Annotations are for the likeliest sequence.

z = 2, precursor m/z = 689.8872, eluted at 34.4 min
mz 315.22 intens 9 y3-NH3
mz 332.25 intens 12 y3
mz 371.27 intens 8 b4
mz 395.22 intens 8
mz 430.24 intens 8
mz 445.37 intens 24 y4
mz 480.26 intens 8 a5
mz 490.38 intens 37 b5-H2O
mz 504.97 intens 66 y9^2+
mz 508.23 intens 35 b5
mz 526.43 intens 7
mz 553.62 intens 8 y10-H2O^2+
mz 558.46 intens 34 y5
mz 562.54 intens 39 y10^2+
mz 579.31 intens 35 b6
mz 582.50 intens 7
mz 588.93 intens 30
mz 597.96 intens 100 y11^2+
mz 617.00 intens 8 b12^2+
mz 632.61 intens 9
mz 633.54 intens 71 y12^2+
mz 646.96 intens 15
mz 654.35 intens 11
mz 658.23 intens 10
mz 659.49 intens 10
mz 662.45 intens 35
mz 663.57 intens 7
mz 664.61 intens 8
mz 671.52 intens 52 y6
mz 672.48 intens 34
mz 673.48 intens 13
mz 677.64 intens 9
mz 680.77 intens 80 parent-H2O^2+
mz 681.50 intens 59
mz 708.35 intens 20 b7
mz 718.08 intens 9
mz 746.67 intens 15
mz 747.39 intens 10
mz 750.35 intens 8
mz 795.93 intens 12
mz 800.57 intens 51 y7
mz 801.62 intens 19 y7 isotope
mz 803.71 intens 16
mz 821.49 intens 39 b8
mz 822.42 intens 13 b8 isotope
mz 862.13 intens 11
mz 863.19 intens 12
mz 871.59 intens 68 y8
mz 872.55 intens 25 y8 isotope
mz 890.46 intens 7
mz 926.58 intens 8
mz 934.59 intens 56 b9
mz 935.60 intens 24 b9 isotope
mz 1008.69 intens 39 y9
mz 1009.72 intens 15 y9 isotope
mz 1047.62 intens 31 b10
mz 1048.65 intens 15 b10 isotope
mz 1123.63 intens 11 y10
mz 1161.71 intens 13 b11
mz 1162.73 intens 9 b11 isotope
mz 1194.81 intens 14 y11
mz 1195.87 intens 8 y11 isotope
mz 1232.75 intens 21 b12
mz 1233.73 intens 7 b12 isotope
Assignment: IAADHAEIILNAK 0.99
Mods: none | Formula: C61H103N17O19 | Monoisotopic mass: 1377.7616 Da | Precursor mass error: -1.3 ppm | Backbone bonds with an ion: 12 of 12 | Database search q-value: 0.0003

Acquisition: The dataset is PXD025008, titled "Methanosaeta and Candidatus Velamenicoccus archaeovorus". Experimental condition: run type: fraction series; organism: Methanosaeta and Candidatus Velamenicoccus archaeovorus (enrichment culture); material: cells; medium: methanogenic medium with limonene as carbon source; fraction: gel slice 10. enzyme=trypsin. These are CID spectra acquired on LTQ Orbitrap Velos. Fragment tolerance: 0.5 m/z.